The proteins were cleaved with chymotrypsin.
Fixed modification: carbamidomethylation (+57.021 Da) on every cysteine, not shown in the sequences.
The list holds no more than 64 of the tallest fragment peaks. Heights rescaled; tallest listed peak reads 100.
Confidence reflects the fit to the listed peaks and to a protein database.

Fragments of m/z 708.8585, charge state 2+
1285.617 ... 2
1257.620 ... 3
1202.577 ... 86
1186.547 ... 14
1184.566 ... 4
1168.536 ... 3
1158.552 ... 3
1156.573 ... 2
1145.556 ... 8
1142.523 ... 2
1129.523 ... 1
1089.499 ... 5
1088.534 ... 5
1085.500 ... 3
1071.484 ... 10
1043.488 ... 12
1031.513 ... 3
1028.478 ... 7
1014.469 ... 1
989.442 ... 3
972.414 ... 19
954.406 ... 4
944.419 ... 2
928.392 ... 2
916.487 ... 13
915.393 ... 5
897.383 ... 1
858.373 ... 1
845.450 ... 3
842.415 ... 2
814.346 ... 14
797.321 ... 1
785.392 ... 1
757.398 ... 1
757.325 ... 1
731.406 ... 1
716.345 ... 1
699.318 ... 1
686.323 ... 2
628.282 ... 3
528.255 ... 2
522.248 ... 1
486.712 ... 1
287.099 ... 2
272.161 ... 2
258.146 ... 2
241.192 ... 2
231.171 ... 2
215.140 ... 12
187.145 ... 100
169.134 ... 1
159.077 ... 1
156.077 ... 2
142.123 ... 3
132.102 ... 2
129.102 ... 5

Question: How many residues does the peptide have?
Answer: 15 residues long.

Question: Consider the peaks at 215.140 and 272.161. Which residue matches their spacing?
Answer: The gap comes to 57.021. The residue that fits is glycine (G), residue mass 57.021.

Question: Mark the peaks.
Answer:
mz,ion
132.102,y1 +L
231.171,y2 +V
731.406,y7
845.450,y8 +N
916.487,y9 +A
1031.513,y10 +D
1088.534,y11 +G
1145.556,y12 +G
1202.577,y13 +G
215.140,b2 +TI
272.161,b3 +G
842.415,b9
1028.478,b11 +AD
1129.523,b12 +T
1186.547,b13 +G
1285.617,b14 +V
1184.566,y13-H2O
1168.536,b13-H2O
187.145,a2
1158.552,a13
1257.620,a14
159.077,internal-TG
258.146,internal-TGV
287.099,internal-GGGD

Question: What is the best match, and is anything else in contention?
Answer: TIGGGDANRADTGVL
Confidence: firm, 99%

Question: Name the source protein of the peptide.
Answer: NADH dehydrogenase [ubiquinone] 1 alpha subcomplex assembly factor 3 (nuaf-3, Q93931), residues 24 to 38.

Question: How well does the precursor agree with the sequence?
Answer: Compared with the calculated m/z (708.8575), the error amounts to +1.4 ppm.

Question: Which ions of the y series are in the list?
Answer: y1, y2, y7, y8, y9, y10, y11, y12 and y13.